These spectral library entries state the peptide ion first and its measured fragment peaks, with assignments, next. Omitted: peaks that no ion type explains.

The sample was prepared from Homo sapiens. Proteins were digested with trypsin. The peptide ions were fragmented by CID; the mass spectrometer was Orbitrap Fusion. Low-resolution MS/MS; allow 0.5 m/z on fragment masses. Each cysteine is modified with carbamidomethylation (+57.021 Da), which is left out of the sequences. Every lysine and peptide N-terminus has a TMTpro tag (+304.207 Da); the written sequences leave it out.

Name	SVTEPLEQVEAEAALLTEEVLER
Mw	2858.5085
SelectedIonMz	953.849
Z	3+
# | Ion m/z | int | Ion
1 | 304.13 | 12 | y(2)
2 | 417.23 | 17 | y(3)
3 | 516.35 | 13 | y(4)
4 | 645.32 | 18 | y(5)
5 | 646.38 | 6 | y(5) 13C
6 | 709.01 | 12 | b(10)^2+
7 | 721.45 | 13 | b(4)
8 | 744.32 | 8 | b(11)^2+
9 | 774.42 | 25 | y(6)
10 | 775.31 | 9 | y(6) 13C
11 | 809.12 | 25 | b(12)^2+
12 | 844.71 | 55 | b(13)^2+
13 | 857.46 | 9 | y(7)-H2O
14 | 875.47 | 41 | y(7)
15 | 876.59 | 13 | y(7) 13C
16 | 880.17 | 100 | b(14)^2+
17 | 936.68 | 78 | b(15)^2+
18 | 988.58 | 30 | y(8)
19 | 989.54 | 12 | y(8) 13C
20 | 993.24 | 61 | b(16)^2+
21 | 1021.64 | 6 | y(18)^2+
22 | 1043.55 | 22 | b(17)^2+
23 | 1084.67 | 6 | y(9)-NH3
24 | 1101.69 | 12 | y(9)
25 | 1102.69 | 8 | y(9) 13C
26 | 1172.84 | 32 | b(19)^2+
27 | 1222.42 | 81 | b(20)^2+
28 | 1279.02 | 56 | b(21)^2+
29 | 1287.69 | 7 | b(9)
30 | 1343.42 | 12 | b(22)^2+
Chance of being right: 99%